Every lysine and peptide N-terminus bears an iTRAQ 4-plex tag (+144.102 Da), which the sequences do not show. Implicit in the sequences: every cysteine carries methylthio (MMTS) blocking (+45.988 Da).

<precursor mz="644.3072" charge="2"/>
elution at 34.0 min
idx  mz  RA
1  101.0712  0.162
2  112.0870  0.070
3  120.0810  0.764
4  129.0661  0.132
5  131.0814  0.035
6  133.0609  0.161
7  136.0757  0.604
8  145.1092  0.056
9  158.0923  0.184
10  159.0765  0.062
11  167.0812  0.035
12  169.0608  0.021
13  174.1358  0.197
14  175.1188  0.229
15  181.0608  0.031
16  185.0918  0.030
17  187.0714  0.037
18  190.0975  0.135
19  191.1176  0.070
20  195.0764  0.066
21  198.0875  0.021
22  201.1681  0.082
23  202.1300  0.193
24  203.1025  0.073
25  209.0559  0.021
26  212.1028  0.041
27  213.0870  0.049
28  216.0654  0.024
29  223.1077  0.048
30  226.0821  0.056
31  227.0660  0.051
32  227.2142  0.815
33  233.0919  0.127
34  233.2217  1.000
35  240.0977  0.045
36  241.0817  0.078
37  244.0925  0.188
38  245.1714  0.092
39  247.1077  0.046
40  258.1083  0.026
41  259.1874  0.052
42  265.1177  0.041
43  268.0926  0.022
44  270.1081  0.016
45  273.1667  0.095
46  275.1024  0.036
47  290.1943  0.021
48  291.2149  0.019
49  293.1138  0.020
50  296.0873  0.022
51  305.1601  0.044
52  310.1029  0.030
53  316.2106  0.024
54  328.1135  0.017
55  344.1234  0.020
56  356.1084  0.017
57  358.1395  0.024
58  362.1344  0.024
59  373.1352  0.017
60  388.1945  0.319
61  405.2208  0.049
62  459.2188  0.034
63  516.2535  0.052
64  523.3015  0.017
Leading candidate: GADQEYSAFR - highly likely, 95%
Modifications: only the fixed ones; Monoisotopic mass: 1286.6013 Da; Intensity explained: 43%; Cleavages seen: 5 of 9; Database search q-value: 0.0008; Precursor neutral mass: 1286.600 Da; Order taken from the database: E5-F9
Marked peaks: 175.1188 [y1+]; 202.1300 [b1+]; 273.1667 [b2+]; 388.1945 [b3+]; 516.2535 [b4+]; 158.0923 [y1-NH3+]; 305.1601 [y2-NH3+]; 174.1358 [a1+]; 245.1714 [a2+]; 373.1352 [int DQE]; 101.0712 [immonium Q]; 112.0870 [immonium R-NH3]; 120.0810 [immonium F]; 136.0757 [immonium Y]; 145.1092 [tag ion]

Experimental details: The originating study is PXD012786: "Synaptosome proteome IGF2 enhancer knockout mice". Taxonomy: Mus musculus. The sample: strain: 129S1 background; material: striatal synaptosomes; itraq channels: wild type and Igf2 enhancer knockout striatum pools. Proteins were digested with trypsin. The mass spectrometer used for acquisition was Q Exactive.